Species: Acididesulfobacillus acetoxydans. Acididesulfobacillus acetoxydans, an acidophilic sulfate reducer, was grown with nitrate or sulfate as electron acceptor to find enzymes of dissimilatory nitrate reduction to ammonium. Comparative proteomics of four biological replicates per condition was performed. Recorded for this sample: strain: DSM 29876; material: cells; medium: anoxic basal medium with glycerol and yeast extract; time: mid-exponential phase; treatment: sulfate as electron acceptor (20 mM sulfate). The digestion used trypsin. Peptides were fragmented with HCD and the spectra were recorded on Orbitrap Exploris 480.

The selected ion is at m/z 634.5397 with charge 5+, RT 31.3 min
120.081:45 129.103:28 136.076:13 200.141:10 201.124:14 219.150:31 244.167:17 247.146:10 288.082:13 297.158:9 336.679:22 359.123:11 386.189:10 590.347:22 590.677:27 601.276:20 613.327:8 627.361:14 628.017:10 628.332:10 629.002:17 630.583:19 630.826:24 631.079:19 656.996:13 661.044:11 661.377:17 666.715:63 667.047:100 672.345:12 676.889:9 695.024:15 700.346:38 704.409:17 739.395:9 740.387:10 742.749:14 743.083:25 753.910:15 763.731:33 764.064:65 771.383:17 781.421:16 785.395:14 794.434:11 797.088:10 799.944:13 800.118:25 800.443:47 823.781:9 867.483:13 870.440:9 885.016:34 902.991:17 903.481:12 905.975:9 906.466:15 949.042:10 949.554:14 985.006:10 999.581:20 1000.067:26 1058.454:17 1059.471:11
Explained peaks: 244.167 y2 | 885.016 y15^2+ | 590.347 y15^3+ | 949.042 y16^2+ | 666.715 y17^3+ | 704.409 y18^3+ | 742.749 y19^3+ | 823.781 y22^3+ | 386.189 b3 | 601.276 b6 | 700.346 b7 | 771.383 b8 | 1058.454 b11 | 129.103 y1-H2O | 288.082 internal GDD | 359.123 internal AGDD | 120.081 imm. F | 590.677 y15^3+ M+1 | 667.047 y17^3+ M+1 | 743.083 y19^3+ M+1
First choice: TFHTGGVAGDDITQGLPRVEELFEARKPK
Certainty: 90%
Modifications: none; Monoisotopic mass: 3167.6364 Da; Precursor error: +8.1 ppm; Intensity explained: 42%; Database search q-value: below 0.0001; Source protein: DNA-directed RNA polymerase subunit beta' (rpoC, A0A8S0WLQ8); Location: 904-932; Protein's organism: Acididesulfobacillus acetoxydans; Precursor neutral mass: 3167.662 Da; Order taken from the database: T1-H3, T4-G6, G9-D10, G15-K27, P28-K29